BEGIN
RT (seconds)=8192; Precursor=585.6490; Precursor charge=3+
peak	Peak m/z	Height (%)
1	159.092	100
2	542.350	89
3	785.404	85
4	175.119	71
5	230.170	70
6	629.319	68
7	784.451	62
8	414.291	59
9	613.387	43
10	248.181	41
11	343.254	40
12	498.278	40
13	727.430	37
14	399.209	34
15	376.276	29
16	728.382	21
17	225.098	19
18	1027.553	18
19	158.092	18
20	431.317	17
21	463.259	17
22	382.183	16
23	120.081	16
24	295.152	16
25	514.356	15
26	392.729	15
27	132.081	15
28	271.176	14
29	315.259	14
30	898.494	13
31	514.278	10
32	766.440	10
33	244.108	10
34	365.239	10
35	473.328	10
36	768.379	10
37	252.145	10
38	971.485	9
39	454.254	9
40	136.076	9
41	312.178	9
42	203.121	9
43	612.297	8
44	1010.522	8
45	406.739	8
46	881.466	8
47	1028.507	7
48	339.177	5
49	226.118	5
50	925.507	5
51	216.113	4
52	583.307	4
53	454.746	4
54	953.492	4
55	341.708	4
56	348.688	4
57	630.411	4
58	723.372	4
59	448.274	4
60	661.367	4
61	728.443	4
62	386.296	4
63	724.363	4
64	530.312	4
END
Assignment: (+229.16)-LAQANGWGVMVSHR, secure
Modifications: a TMT 6/10/11-plex tag on the N-terminus
Precursor error: +0.2 ppm
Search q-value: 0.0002
Neutral mass: 1753.925 Da
What each peak is: 175.119 = y1+ | 312.178 = y2+ | 399.209 = y3+ | 498.278 = y4+ | 629.319 = y5+ | 728.382 = y6+ | 785.404 = y7+ | 971.485 = y8+ | 1028.507 = y9+ | 343.254 = b1+ | 414.291 = b2+ | 542.350 = b3+ | 613.387 = b4+ | 727.430 = b5+ | 784.451 = b6+ | 1027.553 = b8+ | 158.092 = y1-NH3+ | 295.152 = y2-NH3+ | 382.183 = y3-NH3+ | 612.297 = y5-NH3+ | 768.379 = y7-NH3+ | 766.440 = b6-H2O+ | 1010.522 = b8-NH3+ | 315.259 = a1+ | 386.296 = a2+ | 514.356 = a3+ | 216.113 = int(GW-CO) | 225.098 = int(SH) | 244.108 = int(GW) | 159.092 = immonium W | 230.170 = cleaved tag

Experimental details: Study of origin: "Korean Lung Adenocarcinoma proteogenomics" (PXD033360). The sample was obtained from Homo sapiens. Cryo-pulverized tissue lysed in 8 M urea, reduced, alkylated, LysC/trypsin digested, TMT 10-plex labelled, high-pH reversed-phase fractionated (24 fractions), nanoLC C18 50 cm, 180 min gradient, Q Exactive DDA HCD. The sample: material: lung tissue; clinical group: never-smoker lung adenocarcinoma without EGFR or ALK alteration; extract: tryptic peptides, high-pH reversed-phase fraction, global proteome; fraction: 17. Cleaved with trypsin. Spectra from Q Exactive, fragmentation method HCD.